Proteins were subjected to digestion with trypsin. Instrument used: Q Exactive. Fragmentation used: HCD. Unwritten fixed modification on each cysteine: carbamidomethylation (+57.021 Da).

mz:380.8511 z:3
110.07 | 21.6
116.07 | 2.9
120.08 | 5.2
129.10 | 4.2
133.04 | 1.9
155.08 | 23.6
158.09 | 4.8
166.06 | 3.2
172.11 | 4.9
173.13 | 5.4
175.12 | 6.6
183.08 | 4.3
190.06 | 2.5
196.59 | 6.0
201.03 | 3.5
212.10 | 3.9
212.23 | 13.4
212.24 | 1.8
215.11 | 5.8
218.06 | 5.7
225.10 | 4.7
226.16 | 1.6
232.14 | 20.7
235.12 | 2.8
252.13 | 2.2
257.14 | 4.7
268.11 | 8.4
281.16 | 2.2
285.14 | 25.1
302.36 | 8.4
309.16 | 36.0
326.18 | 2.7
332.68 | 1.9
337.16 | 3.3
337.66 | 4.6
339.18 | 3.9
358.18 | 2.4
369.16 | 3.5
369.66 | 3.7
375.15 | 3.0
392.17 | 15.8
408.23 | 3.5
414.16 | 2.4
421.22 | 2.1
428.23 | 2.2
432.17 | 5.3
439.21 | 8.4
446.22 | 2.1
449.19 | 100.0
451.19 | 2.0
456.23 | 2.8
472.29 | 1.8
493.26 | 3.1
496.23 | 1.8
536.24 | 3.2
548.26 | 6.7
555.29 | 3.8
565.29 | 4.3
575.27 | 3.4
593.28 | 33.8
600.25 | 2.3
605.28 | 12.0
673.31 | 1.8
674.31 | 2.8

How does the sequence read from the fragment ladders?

The uncharged mass of the precursor at m/z 380.8511 (3+) is 1139.531 Da.

The y series is read from the C-terminus and starts from water plus a proton (19.018):
y1 175.12: +156.10 = R
y2 232.14: +57.02 = G
y3 392.17: +160.03 = C(+57.02)
y4 449.19: +57.02 = G
y5 548.26: +99.07 = V
y6 605.28: +57.02 = G
Going from the last y ion to the whole peptide (MH+): 535.26 = unidentified residues

Start at 1.007 (a proton) and follow the b series from the N-terminus:
b2 285.14: +284.13 = a gap that fits F + H (order open)
b4 439.21: +154.07 = a gap that fits G + P (order open)
b6 593.28: +154.07 = a gap that fits G + P (order open)

From b 439.21, y 605.28 and the neutral mass: 97.06 = P

Result: [284.13 Da][154.07 Da]PGVGCGR, incomplete where a mass is shown.

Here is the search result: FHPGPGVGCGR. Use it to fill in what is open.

284.13 = FH (calculated 284.127)
154.07 = PG (calculated 154.074)
Peptide mass: 1139.529 Da (calculated).

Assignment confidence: 99%
Assigned peaks:
| m/z | ion |
|---|---|
| 110.07 | immonium H |
| 120.08 | immonium F |
| 133.04 | immonium C(cam) |
| 155.08 | internal PG |
| 158.09 | y1-NH3 |
| 175.12 | y1 |
| 190.06 | internal GC-CO |
| 196.59 | y3^2+ |
| 212.10 | internal GPG |
| 215.11 | y2-NH3 |
| 218.06 | internal GC |
| 225.10 | y4^2+ |
| 232.14 | y2 |
| 235.12 | internal HP |
| 252.13 | internal PGP |
| 257.14 | a2 |
| 285.14 | b2 |
| 309.16 | internal PGPG |
| 375.15 | y3-NH3 |
| 392.17 | y3 |
| 408.23 | internal PGPGV |
| 432.17 | y4-NH3 |
| 439.21 | b4 |
| 449.19 | y4 |
| 548.26 | y5 |
| 565.29 | a6 |
| 575.27 | b6-H2O |
| 593.28 | b6 |
| 605.28 | y6 |